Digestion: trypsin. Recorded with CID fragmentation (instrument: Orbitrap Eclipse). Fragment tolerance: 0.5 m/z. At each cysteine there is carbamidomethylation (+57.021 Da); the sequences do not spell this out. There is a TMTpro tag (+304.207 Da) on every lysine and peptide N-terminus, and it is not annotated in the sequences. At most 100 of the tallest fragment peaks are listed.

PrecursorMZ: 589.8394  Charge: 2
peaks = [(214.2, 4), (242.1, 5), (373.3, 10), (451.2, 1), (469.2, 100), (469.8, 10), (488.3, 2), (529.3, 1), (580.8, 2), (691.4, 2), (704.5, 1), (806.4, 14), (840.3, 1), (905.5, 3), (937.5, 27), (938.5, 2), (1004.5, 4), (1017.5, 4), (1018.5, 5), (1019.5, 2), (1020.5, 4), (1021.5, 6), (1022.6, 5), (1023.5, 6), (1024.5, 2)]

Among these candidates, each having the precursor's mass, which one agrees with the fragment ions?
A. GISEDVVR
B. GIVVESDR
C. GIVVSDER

A, peptide GISEDVVR. Ion types: b and y; matched: 7 for A, 2 for B and 2 for C.

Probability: 0.99
Ion assignments: y3 (373.3), y4 (488.3), prec-H2O++ (580.8), b4 (691.4), b5 (806.4), b6 (905.5), b7 (1004.5)